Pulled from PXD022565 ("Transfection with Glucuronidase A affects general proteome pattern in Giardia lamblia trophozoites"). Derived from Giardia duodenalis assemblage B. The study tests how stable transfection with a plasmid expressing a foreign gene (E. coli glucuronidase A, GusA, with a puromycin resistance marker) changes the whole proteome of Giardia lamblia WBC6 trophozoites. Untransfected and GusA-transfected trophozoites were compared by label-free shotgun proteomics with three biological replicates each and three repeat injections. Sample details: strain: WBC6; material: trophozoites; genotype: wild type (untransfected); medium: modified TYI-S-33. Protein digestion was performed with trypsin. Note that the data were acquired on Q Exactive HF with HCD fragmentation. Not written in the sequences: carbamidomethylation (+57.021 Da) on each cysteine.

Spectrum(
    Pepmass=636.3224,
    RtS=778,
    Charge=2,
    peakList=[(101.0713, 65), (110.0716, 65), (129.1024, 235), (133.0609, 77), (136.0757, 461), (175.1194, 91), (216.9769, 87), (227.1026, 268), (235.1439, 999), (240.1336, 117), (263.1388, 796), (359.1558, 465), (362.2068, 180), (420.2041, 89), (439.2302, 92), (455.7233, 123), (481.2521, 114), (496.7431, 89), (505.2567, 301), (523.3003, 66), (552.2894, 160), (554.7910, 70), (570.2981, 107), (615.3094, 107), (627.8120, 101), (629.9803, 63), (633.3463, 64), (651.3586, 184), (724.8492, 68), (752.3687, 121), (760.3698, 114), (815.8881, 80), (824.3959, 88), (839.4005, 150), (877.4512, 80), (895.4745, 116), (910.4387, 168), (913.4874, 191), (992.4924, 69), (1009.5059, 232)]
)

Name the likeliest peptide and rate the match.
YVVASHKQPEN - confident, 99%

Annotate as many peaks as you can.
immonium Q at 101.07; immonium H at 110.07; y1 at 133.06; immonium Y at 136.08; int(PE) at 227.10; a2 at 235.14; b2 at 263.14; y3 at 359.16; b3 at 362.21; y7^2+ at 420.20; y8^2+ at 455.72; int(SHKQ) at 481.25; y9-17^2+ at 496.74; y9^2+ at 505.26; y10^2+ at 554.79; b10^2+ at 570.30; y5 at 615.31; parent-17^2+ at 627.81; y6 at 752.37; y7 at 839.40; b8-18 at 895.47; y8 at 910.44; b8 at 913.49; y9 at 1009.51

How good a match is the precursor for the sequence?
The theoretical m/z is 636.3226, which gives an error of -0.3 ppm.

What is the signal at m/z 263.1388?
Ion b2 is the peak at m/z 263.1388: the first 2 residues (YV), charge 1+.